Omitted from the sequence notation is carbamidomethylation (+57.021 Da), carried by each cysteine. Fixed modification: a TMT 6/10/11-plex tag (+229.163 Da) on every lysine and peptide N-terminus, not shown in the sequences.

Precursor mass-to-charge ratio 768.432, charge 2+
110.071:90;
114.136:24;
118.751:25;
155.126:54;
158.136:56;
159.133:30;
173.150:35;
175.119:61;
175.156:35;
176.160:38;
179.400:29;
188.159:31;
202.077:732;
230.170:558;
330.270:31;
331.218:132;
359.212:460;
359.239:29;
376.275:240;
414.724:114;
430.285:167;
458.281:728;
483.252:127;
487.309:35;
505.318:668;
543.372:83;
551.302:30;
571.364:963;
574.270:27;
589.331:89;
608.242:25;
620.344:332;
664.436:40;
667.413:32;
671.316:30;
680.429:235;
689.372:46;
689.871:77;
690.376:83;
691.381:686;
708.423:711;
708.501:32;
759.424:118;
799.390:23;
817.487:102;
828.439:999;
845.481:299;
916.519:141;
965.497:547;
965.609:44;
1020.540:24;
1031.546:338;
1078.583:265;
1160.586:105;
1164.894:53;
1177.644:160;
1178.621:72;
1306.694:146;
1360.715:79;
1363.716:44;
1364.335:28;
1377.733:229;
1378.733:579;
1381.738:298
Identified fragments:
y1: 376.275
y2: 505.318
y3: 620.344
y4: 691.381
y5: 828.439
y5++: 414.724
y6: 965.497
y6++: 483.252
y7: 1078.583
y8: 1177.644
y8++: 589.331
b1: 359.212
b2: 458.281
b3: 571.364
b4: 708.423
b5: 845.481
b6: 916.519
b7: 1031.546
b8: 1160.586
y2-H2O: 487.309
a1: 331.218
a2: 430.285
a3: 543.372
a4: 680.429
a5: 817.487
precursor-H2O++: 759.424
immonium H: 110.071
tag ion: 230.170
First choice: EVLHHADEK - 99%
Theoretical neutral mass: 1534.8509 Da
Share of listed intensity explained: 74%
Bond coverage: 8 of 8
Residues the ladder does not order: none

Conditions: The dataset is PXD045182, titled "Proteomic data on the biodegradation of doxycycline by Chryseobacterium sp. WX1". organism=Chryseobacterium sp. P567. The digesting enzyme was trypsin. Tandem mass spectra were obtained on Orbitrap Exploris 480 by means of HCD fragmentation.